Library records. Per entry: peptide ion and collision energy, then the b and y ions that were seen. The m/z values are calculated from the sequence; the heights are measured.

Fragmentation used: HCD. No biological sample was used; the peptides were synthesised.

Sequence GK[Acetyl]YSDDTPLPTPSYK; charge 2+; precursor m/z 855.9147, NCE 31
147.113 [4] "y1"
228.134 [100] "b2"
310.176 [10] "y2"
391.198 [19] "b3"
397.208 [5] "y3"
478.230 [3] "b4"
494.261 [87] "y4"
593.257 [2] "b5"
595.309 [7] "y5"
692.361 [96] "y6"
708.284 [2] "b6"
805.445 [6] "y7"
809.331 [6] "b7"
902.498 [69] "y8"
906.384 [2] "b8"
1003.546 [22] "y9"
1019.468 [4] "b9"
1118.573 [14] "y10"
1217.568 [1] "b11"
1233.600 [17] "y11"
1320.632 [41] "y12"
1483.695 [32] "y13"

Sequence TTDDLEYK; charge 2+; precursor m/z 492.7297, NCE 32
147.113 [18] "y1"
203.103 [35] "b2"
310.176 [67] "y2"
318.130 [2] "b3"
433.157 [2] "b4"
439.219 [13] "y3"
442.206 [4] "y7++"
546.241 [2] "b5"
552.303 [23] "y4"
667.330 [31] "y5"
782.357 [100] "y6"
883.404 [35] "y7"

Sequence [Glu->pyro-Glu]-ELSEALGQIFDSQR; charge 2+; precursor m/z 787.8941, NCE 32
175.119 [8] "y1"
225.123 [3] "b2"
303.178 [4] "y2"
312.155 [30] "b3"
390.210 [31] "y3"
441.198 [44] "b4"
505.237 [18] "y4"
512.235 [56] "b5"
625.319 [11] "b6"
652.305 [41] "y5"
682.341 [6] "b7"
765.389 [32] "y6"
893.448 [12] "y7"
923.483 [4] "b9"
950.469 [100] "y8"
1063.553 [28] "y9"
1134.590 [9] "y10"

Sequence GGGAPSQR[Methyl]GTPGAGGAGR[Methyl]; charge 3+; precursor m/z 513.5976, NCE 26
172.072 [9] "b3"
243.109 [10] "b4"
328.677 [12] "y8++"
374.215 [1] "y4"
431.236 [5] "y5"
442.223 [4] "b10++"
492.770 [3] "y11++"
502.273 [2] "y6"
554.778 [1] "b13++"
556.800 [4] "y12++"
559.295 [3] "y7"
600.316 [6] "y13++"
648.842 [100] "y14++"
656.347 [9] "y8"
712.871 [2] "y16++"
883.438 [5] "b10"

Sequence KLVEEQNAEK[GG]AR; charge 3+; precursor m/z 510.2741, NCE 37
175.119 [21] "y1"
242.186 [8] "b2"
246.156 [35] "y2"
300.174 [3] "b5++"
309.172 [2] "y4++"
341.255 [22] "b3"
344.690 [7] "y5++"
456.743 [6] "b8++"
470.297 [17] "b4"
488.294 [72] "y3"
599.340 [33] "b5"
617.337 [100] "y4"
688.374 [64] "y5"
727.398 [21] "b6"
802.417 [35] "y6"
841.441 [12] "b7"
912.479 [3] "b8"
930.475 [5] "y7"
1059.518 [5] "y8"
1188.560 [3] "y9"

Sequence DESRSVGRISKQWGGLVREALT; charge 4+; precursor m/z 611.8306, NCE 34
120.066 [100] "y1"
233.150 [16] "y2"
245.077 [7] "b2"
444.220 [9] "b8++"
448.572 [13] "b12+++"
488.210 [3] "b4"
510.599 [19] "b13+++"
529.606 [15] "b14+++"
544.278 [7] "b10++"
548.613 [4] "b15+++"
586.308 [6] "b16+++"
589.330 [13] "y5"
591.004 [3] "y16+++"
608.326 [57] "b11++"
619.331 [3] "b17+++"
671.364 [9] "b18+++"
672.355 [37] "b12++"
679.383 [3] "y12++"
688.399 [25] "y6"
714.379 [31] "b19+++"
738.058 [97] "b20+++"
765.395 [6] "b13++"
775.752 [72] "b21+++"
777.096 [4] "y21+++"
793.905 [4] "b14++"
801.483 [7] "y7"
822.416 [6] "b15++"
858.504 [26] "y8"
915.526 [38] "y9"
1101.605 [7] "y10"

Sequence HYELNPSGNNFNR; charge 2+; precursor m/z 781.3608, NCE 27
301.130 [67] "b2"
430.172 [22] "b3"
543.256 [22] "b4"
657.299 [50] "b5"
721.338 [6] "y6"
905.422 [100] "y8"
1019.465 [44] "y9"
1132.549 [33] "y10"
1261.592 [72] "y11"
1424.655 [28] "y12"

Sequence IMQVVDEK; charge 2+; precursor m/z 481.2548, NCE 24
147.113 [12] "y1"
245.132 [30] "b2"
276.155 [18] "y2"
359.193 [6] "y6++"
373.190 [15] "b3"
391.182 [11] "y3"
424.713 [15] "y7++"
472.259 [5] "b4"
490.251 [18] "y4"
571.327 [1] "b5"
589.319 [31] "y5"
686.354 [2] "b6"
717.378 [100] "y6"
815.397 [6] "b7"
848.418 [50] "y7"